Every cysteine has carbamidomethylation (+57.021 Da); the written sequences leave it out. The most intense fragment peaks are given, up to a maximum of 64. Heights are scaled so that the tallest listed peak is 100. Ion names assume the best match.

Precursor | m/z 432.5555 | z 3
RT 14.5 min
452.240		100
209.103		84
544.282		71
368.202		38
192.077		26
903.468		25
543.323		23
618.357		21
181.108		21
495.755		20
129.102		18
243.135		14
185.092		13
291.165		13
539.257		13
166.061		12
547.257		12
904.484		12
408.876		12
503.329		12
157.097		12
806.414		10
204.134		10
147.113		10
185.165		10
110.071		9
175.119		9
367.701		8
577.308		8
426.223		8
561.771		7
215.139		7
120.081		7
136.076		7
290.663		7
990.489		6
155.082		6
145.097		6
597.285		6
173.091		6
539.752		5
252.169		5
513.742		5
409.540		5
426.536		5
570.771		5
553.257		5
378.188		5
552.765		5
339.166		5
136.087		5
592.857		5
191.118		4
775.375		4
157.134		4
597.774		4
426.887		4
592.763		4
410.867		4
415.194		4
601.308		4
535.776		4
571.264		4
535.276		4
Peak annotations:
y(1)	147.113
y(4)	503.329
y(4)++	252.169
y(5)	618.357
y(7)	806.414
y(8)	903.468
y(8)++	452.240
y(9)	990.489
y(9)++	495.755
y(10)++	544.282
y(11)+++	408.876
b(2)	209.103
b(6)	547.257
y(1)-H2O	129.102
y(10)-H2O++	535.276
a(2)	181.108
int. PG	155.082
int. PS-CO	157.097
int. PS	185.092
int. PSPG	339.166
immonium H	110.071
y(10)-H2O++ isotope	535.776
Proposed sequence: AHPSPGMDSRIK
Probability correct: 99%
Runners-up: none found
Mods: none
Calculated mass: 1294.6452 Da
Precursor error: -0.4 ppm
Backbone bonds with an ion: 9 of 11
Order not fixed by the main ion series: S9-I11

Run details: Experimental condition: run type: standard. Method used for fragmentation: HCD. The peptides are synthetic standards.